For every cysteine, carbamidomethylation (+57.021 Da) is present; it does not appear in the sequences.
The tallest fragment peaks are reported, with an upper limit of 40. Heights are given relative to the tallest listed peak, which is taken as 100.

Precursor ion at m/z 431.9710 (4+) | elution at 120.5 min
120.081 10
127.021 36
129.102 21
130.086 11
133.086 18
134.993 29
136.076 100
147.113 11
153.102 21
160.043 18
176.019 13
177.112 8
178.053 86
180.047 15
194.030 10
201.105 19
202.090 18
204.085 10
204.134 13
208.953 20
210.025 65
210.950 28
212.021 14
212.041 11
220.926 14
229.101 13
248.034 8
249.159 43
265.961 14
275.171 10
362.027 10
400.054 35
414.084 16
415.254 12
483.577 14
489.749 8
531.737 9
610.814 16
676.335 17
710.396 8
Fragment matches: 129.10: y(1)-18, 130.09: y(1)-17, 136.08: imm Y, 147.11: y(1), 204.13: y(2), 249.16: a(2), 275.17: y(3), 483.58: y(13)^3, 489.75: y(9)^2, 610.81: y(11)^2, 676.34: y(12)^2, 710.40: y(7)
Call: LYPMIEHMHANLAGK (prob. 99%)
Modifications: none
Elemental formula: C77H121N21O20S2
Error: +0.6 ppm
Backbone bonds with an ion: 8 of 14
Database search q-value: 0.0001
Organism: Drosophila melanogaster
Stretches of unproven order: L1-Y2, I5-E6, H7-M8, H9-L12

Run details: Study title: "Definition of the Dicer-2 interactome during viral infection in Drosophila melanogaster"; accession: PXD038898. Organism of origin: Drosophila melanogaster. Experimental condition: material: whole adult flies; extract: anti-GFP immunoprecipitate. The proteins underwent trypsin digestion. Recorded on Q Exactive.